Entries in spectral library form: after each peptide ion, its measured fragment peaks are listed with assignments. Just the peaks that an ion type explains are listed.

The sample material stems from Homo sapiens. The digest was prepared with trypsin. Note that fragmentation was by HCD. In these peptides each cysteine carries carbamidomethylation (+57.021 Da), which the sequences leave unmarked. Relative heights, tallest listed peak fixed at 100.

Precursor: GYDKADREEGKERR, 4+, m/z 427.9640
136.076 <82> (imm Y),
159.076 <11> (int. AD-CO),
166.114 <16> (y2++),
175.119 <37> (y1),
187.071 <10> (int. AD),
193.097 <100> (a2),
221.092 <9> (b2),
323.193 <14> (y5++),
353.859 <12> (y8+++),
387.714 <8> (y6++),
415.880 <28> (y10+++),
458.579 <69> (y11+++),
496.922 <86> (y12+++),
530.285 <11> (y8++),
614.805 <24> (y10-NH3++),
623.319 <8> (y10++)
Assignment confidence: confident